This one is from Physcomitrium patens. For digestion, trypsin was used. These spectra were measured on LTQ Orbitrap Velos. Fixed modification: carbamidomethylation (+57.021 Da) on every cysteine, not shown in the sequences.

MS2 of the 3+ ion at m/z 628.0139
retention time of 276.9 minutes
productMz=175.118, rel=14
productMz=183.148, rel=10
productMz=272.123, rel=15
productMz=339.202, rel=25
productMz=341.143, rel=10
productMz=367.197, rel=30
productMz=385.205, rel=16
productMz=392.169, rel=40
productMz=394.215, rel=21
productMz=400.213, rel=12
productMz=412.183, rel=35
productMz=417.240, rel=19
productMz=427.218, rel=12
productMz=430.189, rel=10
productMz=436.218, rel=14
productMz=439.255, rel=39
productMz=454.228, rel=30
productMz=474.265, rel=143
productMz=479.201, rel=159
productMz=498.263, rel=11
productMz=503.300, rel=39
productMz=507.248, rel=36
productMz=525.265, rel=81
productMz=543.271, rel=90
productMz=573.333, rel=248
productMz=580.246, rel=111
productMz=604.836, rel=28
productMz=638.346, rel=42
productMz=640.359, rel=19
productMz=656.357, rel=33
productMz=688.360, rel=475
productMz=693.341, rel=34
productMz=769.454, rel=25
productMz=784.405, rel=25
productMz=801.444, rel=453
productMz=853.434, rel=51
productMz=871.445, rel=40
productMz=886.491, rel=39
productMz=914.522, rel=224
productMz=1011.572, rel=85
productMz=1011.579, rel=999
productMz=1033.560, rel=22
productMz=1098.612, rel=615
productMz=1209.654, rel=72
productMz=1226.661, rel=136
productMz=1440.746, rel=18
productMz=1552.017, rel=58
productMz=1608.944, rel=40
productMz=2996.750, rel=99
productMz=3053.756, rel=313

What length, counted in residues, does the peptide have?
18 residues long.

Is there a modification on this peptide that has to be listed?
No, none.

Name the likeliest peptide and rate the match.
EAALSAIQSPLLDVGIER [secure, 99%]

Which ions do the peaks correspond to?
[(1011.579, "y9"), (1098.612, "y10"), (688.360, "y6"), (801.444, "y7"), (573.333, "y5"), (914.522, "y8"), (474.265, "y4"), (1226.661, "y11"), (543.271, "b6"), (525.265, "b6-H2O"), (1209.654, "y11-NH3"), (853.434, "b9-H2O"), (638.346, "b7-H2O"), (871.445, "b9"), (439.255, "int PLLD"), (656.357, "b7"), (454.228, "b5-H2O"), (367.197, "b4-H2O"), (604.836, "y11-H2O++"), (784.405, "b8"), (417.240, "y3"), (385.205, "b4"), (272.123, "b3"), (175.118, "y1"), (400.213, "y3-NH3")]